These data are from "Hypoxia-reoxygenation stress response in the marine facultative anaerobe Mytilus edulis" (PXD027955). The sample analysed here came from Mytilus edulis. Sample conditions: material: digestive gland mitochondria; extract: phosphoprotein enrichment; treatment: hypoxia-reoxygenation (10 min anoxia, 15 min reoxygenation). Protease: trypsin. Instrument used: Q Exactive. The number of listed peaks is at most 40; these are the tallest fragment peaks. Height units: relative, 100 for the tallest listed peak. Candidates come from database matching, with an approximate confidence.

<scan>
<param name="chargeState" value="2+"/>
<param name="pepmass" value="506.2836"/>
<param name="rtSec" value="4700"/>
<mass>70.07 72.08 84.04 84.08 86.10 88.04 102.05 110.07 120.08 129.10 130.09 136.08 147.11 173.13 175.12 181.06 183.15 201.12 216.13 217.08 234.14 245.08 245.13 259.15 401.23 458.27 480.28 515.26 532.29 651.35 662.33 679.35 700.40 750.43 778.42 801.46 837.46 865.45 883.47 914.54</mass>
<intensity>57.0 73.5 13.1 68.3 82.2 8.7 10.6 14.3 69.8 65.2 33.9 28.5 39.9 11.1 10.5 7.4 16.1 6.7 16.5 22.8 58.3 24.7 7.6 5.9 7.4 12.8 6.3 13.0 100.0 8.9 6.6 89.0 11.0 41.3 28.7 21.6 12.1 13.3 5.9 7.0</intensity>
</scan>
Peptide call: RFLDFVSK
Certainty: 0.99
PTMs: none | Elemental formula: C48H74N12O12 | Explained intensity: 73% | Bonds covered: 4 of 7 | Source protein: 1-phosphatidylinositol-5-phosphate 4-kinase (MEDL_59302, A0A8S3UTM7) | Residues: 414-421 | Species: Mytilus edulis | Order not fixed by the main ion series: R1-D4
Peak labels: 72.08 = Imm-V; 84.08 = Imm-K-NH3; 86.10 = Imm-L/I; 88.04 = Imm-D; 120.08 = Imm-F; 129.10 = y1-H2O+; 130.09 = y1-NH3+; 147.11 = y1+; 216.13 = y2-H2O+; 234.14 = y2+; 480.28 = y4+; 515.26 = b4-NH3+; 532.29 = b4+; 662.33 = b5-NH3+; 679.35 = b5+; 750.43 = a6+; 778.42 = b6+; 837.46 = a7+; 865.45 = b7+